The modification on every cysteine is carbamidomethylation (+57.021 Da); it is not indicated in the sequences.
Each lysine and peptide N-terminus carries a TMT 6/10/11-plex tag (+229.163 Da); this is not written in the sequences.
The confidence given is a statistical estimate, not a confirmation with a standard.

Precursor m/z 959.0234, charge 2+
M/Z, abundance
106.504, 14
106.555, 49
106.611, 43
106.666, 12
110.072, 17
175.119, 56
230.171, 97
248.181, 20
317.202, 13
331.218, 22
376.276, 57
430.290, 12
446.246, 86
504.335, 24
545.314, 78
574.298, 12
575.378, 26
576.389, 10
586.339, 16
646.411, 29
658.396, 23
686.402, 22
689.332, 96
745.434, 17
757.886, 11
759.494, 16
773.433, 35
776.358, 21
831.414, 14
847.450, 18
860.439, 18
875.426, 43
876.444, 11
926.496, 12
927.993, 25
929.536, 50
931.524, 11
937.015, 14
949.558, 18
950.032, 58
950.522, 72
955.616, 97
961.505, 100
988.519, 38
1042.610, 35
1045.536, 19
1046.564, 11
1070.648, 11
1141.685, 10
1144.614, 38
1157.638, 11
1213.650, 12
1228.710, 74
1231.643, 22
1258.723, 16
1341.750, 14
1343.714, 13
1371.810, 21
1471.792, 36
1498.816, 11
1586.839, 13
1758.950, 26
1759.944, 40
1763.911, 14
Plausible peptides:
#1 TDQDSVIGVSPAVMIR - very high
Modifications: only the fixed ones; Chemical formula: C79[13C]4H142N21[15N]O27S; Monoisotopic mass: 1916.0240 Da; Precursor mass error: +4.3 ppm; Matched intensity: 50%; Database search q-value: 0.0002; From protein: MAP kinase-activating death domain protein (Madd, O08873); Position in protein: 1135-1150; Protein's organism: Rattus norvegicus
Annotated peaks: y1 at 175.119, tag ion at 230.171, b1 at 331.218, b2 at 446.246, b3 at 574.298, y6 at 686.402, b4 at 689.332, y7 at 773.433, b5 at 776.358, b6 at 875.426, y9 at 929.536, p-H2O^2+ at 950.032, p-NH3^2+ at 950.522, b7 at 988.519, y10 at 1042.610, b8 at 1045.536, y11 at 1141.685, b9 at 1144.614, b10-H2O at 1213.650, y12 at 1228.710, b10 at 1231.643, y13 at 1343.714, y14 at 1471.792, b13 at 1498.816, y15 at 1586.839
Apparently also in the isolation window: SLDLSTDPVLAAQK (2+, m/z 958.56): y1 at 376.276, b2 at 430.290, y2 at 504.335, b3 at 545.314, y4 at 646.411, b4 at 658.396, b5 at 745.434, y5 at 759.494, y7 at 955.616, b7 at 961.505, y8 at 1070.648, y10 at 1258.723, b11 at 1341.750, y11 at 1371.810

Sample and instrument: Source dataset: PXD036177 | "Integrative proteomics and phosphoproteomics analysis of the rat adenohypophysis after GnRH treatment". The sample analysed here came from Rattus norvegicus. Sample details: material: adenohypophysis; multiplexed conditions: negative control and GnRH (gonadorelin) treated. Digestion was done with trypsin. Instrument used: Q Exactive HF. Fragmentation used: HCD.